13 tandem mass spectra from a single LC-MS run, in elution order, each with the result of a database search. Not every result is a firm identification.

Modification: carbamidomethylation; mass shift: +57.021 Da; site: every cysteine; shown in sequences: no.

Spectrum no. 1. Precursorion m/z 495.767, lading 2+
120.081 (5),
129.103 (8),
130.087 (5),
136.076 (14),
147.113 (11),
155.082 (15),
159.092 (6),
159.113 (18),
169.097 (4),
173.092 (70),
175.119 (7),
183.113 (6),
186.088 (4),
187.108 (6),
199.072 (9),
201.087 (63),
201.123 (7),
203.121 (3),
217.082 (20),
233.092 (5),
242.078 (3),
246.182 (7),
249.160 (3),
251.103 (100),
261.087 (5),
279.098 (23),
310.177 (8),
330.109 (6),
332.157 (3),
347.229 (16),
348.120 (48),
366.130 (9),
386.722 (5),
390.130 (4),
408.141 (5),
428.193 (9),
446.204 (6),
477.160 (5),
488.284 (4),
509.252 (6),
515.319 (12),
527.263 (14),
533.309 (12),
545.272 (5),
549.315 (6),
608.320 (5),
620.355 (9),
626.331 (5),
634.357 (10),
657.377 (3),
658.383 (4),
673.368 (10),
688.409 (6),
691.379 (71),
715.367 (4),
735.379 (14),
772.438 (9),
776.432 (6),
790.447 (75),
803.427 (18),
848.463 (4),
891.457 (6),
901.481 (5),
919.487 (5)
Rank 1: AEVGTWTVK (prob. 99%)
Modifications: none | Elemental formula: C45H71N11O14 | Explained intensity: 46%
Peak identities:
- y7, 790.447
- y6, 691.379
- a2, 173.092
- b2, 201.087
- y3, 347.229
- y4, 533.309
- y1, 147.113
- y5, 634.357
- y6-H2O, 673.368
- y7-H2O, 772.438
- y1-H2O, 129.103
- y2, 246.182
- internal TV, 201.123
- internal GTWT, 446.204
- immonium W, 159.092
- internal TV-H2O, 183.113
- y8-H2O, 901.481
- y1-NH3, 130.087
- y7-H2O^2+, 386.722
- y8, 919.487

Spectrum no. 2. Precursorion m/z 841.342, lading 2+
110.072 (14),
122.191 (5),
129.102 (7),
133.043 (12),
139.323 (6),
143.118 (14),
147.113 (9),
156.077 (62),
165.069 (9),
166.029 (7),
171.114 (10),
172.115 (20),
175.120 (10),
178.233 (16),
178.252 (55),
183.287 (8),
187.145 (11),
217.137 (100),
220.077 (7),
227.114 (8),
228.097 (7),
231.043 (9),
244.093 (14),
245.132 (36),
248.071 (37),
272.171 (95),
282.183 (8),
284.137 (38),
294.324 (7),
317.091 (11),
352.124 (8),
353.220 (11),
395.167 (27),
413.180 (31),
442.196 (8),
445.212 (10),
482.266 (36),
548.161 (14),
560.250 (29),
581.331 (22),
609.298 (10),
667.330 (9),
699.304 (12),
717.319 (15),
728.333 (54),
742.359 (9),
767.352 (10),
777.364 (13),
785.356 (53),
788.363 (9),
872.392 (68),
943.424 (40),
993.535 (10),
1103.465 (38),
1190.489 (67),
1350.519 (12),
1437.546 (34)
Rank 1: MLSCSCASGPAFEGAH (prob. 99%)
Modifications: only the fixed ones | Elemental formula: C68H104N20O24S3 | Explained intensity: 60%
Peak identities:
- a2, 217.137
- y9, 872.392
- y12, 1190.489
- y1, 156.077
- y7, 728.333
- y8, 785.356
- y10, 943.424
- y11, 1103.465
- y3, 284.137
- internal SC, 248.071
- b2, 245.132
- y14, 1437.546
- y4, 413.180
- y5, 560.250
- y4-H2O, 395.167
- immonium H, 110.072
- y13, 1350.519
- immonium C(cam), 133.043
- y8-H2O, 767.352
- internal PAFE, 445.212
- y2, 227.114
- internal SC-CO, 220.077

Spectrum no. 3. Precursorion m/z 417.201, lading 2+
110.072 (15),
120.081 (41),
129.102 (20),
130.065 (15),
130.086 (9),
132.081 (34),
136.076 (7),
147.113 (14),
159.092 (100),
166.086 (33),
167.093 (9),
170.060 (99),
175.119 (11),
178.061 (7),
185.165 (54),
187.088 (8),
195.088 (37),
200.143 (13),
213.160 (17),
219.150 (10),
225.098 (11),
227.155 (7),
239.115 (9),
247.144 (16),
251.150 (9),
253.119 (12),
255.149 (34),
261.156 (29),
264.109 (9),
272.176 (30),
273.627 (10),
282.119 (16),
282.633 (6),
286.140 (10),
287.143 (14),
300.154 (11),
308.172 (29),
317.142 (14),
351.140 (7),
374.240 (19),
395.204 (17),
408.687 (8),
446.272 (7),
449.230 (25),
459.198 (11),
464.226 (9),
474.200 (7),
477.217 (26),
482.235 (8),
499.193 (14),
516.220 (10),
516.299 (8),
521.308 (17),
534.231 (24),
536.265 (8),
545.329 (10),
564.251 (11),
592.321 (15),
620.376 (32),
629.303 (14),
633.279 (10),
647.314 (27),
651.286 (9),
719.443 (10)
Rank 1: WLGHSSF (prob. 85%)
Modifications: none | Elemental formula: C40H52N10O10 | Explained intensity: 33%
Peak identities:
- immonium W, 159.092
- immonium F, 120.081
- y1, 166.086
- a2, 272.176
- internal LGH, 308.172
- y6, 647.314
- y5, 534.231
- internal LGHS, 395.204
- internal GHS, 282.119
- immonium H, 110.072
- y6-H2O, 629.303
- y2, 253.119
- y4-H2O, 459.198
- y5-H2O, 516.220
- internal GHS-H2O, 264.109
- precursor-NH3^2+, 408.687

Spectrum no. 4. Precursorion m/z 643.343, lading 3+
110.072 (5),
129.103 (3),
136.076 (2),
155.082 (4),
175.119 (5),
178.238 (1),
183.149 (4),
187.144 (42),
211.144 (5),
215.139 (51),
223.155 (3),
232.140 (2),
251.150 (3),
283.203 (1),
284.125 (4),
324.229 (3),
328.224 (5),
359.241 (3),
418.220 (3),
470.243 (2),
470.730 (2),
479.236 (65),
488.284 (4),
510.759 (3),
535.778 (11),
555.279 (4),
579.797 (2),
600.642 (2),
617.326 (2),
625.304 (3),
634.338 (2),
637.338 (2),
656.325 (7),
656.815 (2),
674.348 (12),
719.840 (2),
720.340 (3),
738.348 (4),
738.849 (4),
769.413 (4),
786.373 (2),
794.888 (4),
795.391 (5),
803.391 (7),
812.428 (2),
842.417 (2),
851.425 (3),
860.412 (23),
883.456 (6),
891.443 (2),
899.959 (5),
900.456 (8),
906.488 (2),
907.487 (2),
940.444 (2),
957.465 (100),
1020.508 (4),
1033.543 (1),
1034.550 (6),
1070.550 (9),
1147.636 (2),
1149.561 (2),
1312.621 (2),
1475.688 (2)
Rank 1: KPLLYYEHNITHWGR via the M+1 peak (prob. 99%)
Modifications: none | Elemental formula: C91H131N25O22 | Explained intensity: 20% | Organism: Moorella thermoacetica
Peak identities:
- y14^2+ 13C, 900.456
- y5, 656.325
- y7, 883.456
- y1, 175.119
- y14^2+, 899.959
- y12^2+ 13C, 795.391
- immonium H, 110.072
- y12^2+, 794.888
- y11^2+ 13C, 738.849
- y11^2+, 738.348
- y4, 555.279
- y8, 1020.508
- y6, 769.413
- y3, 418.220
- y13^2+, 851.425
- y8^2+, 510.759
- y10, 1312.621
- y9, 1149.561
- y12-NH3^2+, 786.373
- b7, 907.487
- y10^2+, 656.815
- immonium Y, 136.076
- b9^2+, 579.797
- precursor-NH3^3+, 637.338
- y14-NH3^2+, 891.443
- y2, 232.140
- y13-H2O^2+, 842.417
- y11, 1475.688

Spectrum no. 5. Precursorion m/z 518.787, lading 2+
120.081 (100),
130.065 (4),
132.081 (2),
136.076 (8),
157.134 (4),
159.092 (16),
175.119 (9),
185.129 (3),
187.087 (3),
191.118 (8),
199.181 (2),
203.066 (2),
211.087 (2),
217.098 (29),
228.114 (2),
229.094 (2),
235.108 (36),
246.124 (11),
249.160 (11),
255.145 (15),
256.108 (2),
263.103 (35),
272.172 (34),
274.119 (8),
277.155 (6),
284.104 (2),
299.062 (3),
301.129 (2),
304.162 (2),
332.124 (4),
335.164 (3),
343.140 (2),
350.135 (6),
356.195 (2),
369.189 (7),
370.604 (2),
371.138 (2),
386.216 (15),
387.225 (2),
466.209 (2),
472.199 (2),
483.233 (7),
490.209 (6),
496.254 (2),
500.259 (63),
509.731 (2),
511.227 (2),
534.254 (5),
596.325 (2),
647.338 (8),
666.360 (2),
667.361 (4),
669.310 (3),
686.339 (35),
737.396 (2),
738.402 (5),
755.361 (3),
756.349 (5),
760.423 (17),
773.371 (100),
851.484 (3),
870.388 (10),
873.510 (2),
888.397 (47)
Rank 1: YLLLTEER (prob. 85%)
Modifications: none | Elemental formula: C47H77N11O15 | Explained intensity: 9%
Peak identities:
- y6, 760.423
- a2, 249.160
- y1, 175.119
- y5, 647.338
- immonium Y, 136.076
- b2, 277.155
- y4, 534.254
- y7, 873.510
- y2, 304.162

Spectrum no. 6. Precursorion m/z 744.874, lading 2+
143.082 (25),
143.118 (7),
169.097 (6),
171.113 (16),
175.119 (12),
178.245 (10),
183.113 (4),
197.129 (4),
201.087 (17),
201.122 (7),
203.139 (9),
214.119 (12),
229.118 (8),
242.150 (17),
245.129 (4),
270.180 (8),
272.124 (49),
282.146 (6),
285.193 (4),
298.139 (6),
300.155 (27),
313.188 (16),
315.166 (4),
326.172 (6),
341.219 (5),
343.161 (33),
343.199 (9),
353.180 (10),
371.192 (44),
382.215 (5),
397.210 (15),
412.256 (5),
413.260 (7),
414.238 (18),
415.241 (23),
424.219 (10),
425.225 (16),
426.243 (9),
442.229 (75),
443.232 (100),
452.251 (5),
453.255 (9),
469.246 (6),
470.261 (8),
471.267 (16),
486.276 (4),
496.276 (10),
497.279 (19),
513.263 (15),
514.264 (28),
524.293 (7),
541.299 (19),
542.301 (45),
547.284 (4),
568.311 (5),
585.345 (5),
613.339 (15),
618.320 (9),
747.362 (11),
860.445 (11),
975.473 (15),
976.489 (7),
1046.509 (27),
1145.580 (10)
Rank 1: AAAEVADLEASGLDR via the M+1 peak (prob. 99%)
Modifications: none | Elemental formula: C61H102N18O25 | Explained intensity: 44%
Peak identities:
- b5, 442.229
- internal AAE, 272.124
- internal AAEV, 371.192
- b4, 343.161
- b6 13C, 514.264
- internal AEV, 300.155
- y10, 1046.509
- b2, 143.082
- y9, 975.473
- b6, 513.263
- y1, 175.119
- b3, 214.119
- y7, 747.362
- y8, 860.445
- y11, 1145.580
- b5-H2O, 424.219
- y6, 618.320
- internal AEV-H2O, 282.146
- a4, 315.166
- y5, 547.284

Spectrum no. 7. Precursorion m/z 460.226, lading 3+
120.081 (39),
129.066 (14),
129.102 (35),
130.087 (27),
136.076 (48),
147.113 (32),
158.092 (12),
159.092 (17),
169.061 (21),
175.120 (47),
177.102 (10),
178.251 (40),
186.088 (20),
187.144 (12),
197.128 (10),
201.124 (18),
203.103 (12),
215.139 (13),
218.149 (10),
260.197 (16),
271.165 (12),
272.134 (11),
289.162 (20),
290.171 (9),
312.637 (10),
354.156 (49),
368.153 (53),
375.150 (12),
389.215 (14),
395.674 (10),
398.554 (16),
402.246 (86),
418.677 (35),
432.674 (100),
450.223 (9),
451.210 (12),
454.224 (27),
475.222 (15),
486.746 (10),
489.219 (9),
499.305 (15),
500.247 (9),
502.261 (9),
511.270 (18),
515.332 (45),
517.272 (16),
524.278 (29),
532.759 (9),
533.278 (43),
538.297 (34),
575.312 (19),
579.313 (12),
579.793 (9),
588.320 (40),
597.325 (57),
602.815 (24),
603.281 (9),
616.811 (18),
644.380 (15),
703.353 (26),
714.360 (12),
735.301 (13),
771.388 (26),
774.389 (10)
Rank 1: GNIVSPEEIINR with a calcium ion in place of two protons (+37.947 Da); the site is not settled (prob. 40%)
Peak identities:
- y3, 402.246
- y1, 175.120
- y4, 515.332
- precursor-H2O^3+, 454.224
- y2, 289.162
- y5, 644.380
- b7, 735.301
- y1-NH3, 158.092
- y2-NH3, 272.134
- y8-H2O^2+, 489.219

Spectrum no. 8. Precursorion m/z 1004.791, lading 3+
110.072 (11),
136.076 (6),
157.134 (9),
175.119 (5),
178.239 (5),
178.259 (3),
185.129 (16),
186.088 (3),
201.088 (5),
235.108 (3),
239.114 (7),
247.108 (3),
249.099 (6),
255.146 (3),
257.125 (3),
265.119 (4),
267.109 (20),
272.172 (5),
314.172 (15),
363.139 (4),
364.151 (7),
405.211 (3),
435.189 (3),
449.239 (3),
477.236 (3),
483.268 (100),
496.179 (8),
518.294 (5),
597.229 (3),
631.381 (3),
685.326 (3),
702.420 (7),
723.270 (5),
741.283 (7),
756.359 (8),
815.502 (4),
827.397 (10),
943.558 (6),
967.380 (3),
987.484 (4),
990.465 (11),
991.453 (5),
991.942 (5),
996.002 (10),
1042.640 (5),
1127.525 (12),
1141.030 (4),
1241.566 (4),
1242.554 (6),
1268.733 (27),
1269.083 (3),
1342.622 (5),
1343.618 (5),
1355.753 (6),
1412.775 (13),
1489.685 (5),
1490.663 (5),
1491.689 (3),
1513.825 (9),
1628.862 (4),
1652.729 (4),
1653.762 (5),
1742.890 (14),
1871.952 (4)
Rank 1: LAEYAGGAANLNNTYFTNHYAASDPNPR (prob. 90%)
Modifications: none | Elemental formula: C132H190N38O44 | Explained intensity: 56%
Peak identities:
- y4, 483.268
- b2, 185.129
- b3, 314.172
- y10, 1127.525
- y9, 990.465
- immonium H, 110.072
- y8, 827.397
- a2, 157.134
- y7, 756.359
- internal AEY, 364.151
- immonium Y, 136.076
- y2, 272.172
- y1, 175.119
- y17^2+, 991.453
- b14-NH3, 1343.618
- y12, 1342.622
- b16-NH3, 1653.762
- internal AE, 201.088
- y13, 1489.685
- internal TY, 265.119
- y11, 1241.566
- internal TY-H2O, 247.108
- internal AN, 186.088
- y6, 685.326
- internal YA, 235.108
- y2-NH3, 255.146
- a4, 449.239
- internal AEYA, 435.189
- internal AAN, 257.125
- b4, 477.236

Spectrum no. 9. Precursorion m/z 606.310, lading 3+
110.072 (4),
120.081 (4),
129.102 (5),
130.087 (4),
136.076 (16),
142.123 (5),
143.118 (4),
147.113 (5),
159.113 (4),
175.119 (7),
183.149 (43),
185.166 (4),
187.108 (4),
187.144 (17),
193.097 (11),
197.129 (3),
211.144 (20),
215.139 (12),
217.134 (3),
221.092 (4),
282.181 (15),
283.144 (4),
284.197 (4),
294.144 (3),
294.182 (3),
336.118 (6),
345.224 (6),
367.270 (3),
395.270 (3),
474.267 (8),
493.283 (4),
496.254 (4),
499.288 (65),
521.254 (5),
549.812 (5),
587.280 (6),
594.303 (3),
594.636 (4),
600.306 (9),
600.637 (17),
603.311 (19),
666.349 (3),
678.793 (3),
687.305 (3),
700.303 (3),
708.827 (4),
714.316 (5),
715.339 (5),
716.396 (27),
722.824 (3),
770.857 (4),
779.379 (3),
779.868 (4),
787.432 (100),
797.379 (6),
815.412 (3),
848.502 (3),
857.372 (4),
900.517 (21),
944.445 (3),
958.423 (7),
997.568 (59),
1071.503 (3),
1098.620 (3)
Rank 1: not identified

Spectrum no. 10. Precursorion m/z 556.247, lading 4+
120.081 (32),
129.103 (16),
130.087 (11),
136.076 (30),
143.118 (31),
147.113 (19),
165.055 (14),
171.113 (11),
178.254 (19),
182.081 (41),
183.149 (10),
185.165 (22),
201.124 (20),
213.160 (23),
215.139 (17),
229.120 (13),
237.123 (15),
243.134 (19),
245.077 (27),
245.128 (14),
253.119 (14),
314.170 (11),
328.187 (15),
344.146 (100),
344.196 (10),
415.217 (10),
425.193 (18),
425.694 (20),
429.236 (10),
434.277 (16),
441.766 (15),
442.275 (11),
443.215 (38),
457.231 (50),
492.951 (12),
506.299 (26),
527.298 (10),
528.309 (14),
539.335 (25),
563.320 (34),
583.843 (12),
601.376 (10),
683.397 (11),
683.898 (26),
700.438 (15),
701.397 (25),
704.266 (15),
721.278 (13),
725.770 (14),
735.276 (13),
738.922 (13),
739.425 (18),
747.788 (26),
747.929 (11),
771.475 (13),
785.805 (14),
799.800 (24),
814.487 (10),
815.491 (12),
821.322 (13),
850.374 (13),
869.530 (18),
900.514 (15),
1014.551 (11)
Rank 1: QPLLEFSGACAGCGETPYVK, carrying a potassium ion in place of a proton (+37.956 Da) at an undetermined site (prob. 40%)
Peak identities:
- b5-H2O, 563.320
- immonium F, 120.081
- immonium Y, 136.076
- y14^2+, 747.788
- y4, 506.299
- y1, 147.113
- b4-H2O, 434.277
- y1-H2O, 129.103
- y13^2+, 704.266
- y15^2+, 821.322
- y1-NH3, 130.087

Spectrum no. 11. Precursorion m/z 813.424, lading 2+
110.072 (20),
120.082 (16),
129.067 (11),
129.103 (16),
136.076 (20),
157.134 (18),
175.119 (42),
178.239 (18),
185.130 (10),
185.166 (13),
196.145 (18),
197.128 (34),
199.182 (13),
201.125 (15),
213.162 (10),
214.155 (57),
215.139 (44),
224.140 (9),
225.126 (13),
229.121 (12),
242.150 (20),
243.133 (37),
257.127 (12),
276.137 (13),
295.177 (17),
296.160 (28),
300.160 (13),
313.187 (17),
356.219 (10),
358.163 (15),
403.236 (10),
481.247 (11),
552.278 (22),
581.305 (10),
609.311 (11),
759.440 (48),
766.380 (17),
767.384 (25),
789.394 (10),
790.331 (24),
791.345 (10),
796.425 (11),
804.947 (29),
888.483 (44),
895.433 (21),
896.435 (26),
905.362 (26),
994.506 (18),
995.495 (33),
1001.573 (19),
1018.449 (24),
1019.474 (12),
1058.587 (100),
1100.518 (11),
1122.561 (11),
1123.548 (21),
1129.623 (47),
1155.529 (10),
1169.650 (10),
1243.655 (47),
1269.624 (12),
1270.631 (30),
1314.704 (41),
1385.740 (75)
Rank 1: EIIFQVEGQGVYSR via the M+1 peak (prob. 99%)
Modifications: none | Elemental formula: C73H113N19O23 | Explained intensity: 24% | Organism: Moorella thermoacetica
Peak identities:
- a2, 215.139
- y1, 175.119
- b2, 243.133
- y11 13C, 1270.631
- y8 13C, 896.435
- y7 13C, 767.384
- y8, 895.433
- immonium Y, 136.076
- y9, 994.506
- y7, 766.380
- immonium F, 120.082
- b2-H2O, 225.126
- y11, 1269.624
- y10, 1122.561
- y5, 581.305
- b3, 356.219

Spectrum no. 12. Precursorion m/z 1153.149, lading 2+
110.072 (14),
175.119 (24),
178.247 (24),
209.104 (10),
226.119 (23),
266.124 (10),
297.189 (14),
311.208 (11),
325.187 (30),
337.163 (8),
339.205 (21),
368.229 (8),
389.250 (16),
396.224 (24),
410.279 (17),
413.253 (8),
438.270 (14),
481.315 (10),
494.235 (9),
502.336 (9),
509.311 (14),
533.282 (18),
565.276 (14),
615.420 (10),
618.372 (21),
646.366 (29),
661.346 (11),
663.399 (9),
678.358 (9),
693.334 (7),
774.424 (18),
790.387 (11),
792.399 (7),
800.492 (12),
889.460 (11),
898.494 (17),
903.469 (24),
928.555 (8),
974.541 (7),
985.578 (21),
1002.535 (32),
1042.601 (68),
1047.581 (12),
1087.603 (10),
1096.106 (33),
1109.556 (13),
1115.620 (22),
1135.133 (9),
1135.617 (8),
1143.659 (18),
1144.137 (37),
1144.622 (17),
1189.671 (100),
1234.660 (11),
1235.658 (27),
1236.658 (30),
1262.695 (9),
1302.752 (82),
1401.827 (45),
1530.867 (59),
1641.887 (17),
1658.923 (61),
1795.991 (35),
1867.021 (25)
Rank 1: LPGAVAHQEVIFGGQGQLLTIR via the M+1 peak (prob. 99%)
Modifications: none | Elemental formula: C104H170N30O29 | Explained intensity: 80%
Peak identities:
- y11, 1189.671
- y12, 1302.752
- y10, 1042.601
- y15, 1658.923
- y14, 1530.867
- y13, 1401.827
- precursor-NH3^2+, 1144.137
- y16, 1795.991
- y21^2+, 1096.106
- b10, 1002.535
- internal PGAV, 325.187
- b7, 646.366
- y17, 1867.021
- b9, 903.469
- internal PGAVA, 396.224
- y1, 175.119
- internal PGA, 226.119
- b11, 1115.620
- y9, 985.578
- a7, 618.372
- b4, 339.205
- internal PGAVAH, 533.282
- b8, 774.424
- y16^2+, 898.494
- y15-NH3, 1641.887
- a5, 410.279
- y3, 389.250
- b5, 438.270
- b6, 509.311
- immonium H, 110.072
- y7, 800.492
- y20^2+, 1047.581
- a4, 311.208
- a6, 481.315
- internal HQ, 266.124
- y5, 615.420
- y21-NH3^2+, 1087.603
- internal AH, 209.104
- internal HQEV, 494.235
- b12, 1262.695
- y4, 502.336
- internal AHQ, 337.163
- y8, 928.555
- y18-H2O^2+, 974.541

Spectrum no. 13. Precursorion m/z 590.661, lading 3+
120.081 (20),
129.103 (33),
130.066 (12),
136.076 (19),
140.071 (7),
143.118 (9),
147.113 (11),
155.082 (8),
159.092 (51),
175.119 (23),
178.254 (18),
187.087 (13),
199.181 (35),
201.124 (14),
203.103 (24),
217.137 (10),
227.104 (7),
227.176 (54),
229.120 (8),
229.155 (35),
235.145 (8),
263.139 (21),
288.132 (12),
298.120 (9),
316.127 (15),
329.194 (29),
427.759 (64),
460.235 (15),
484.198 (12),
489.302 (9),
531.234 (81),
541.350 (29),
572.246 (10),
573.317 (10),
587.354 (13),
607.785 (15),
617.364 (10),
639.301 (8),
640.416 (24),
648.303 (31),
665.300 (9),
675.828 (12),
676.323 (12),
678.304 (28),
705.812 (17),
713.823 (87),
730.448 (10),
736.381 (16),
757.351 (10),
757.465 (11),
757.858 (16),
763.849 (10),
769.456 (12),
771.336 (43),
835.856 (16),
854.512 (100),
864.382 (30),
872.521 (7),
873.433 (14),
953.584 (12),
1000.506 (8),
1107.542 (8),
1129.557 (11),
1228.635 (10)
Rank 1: WLQIEPEAALQATVAK via the M+2 peak (prob. 70%); or GKLEDLTGWEVIVGPR via the M+1 peak (prob. 10%)
Peak identities (best match):
- y9-H2O, 854.512
- y9-H2O^2+, 427.759
- immonium W, 159.092
- y1-H2O, 129.103
- y2-NH3, 201.124
- y1, 147.113
- y6, 617.364
- y7, 730.448
- y5, 489.302
- y9, 872.521

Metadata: In terms of species, the sample is from Moorella thermoacetica ATCC 39073. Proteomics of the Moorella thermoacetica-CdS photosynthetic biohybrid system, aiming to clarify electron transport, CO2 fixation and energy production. Conditions of this sample: strain: ATCC 39073. Digested with trypsin. Acquisition: HCD on Orbitrap Fusion Lumos.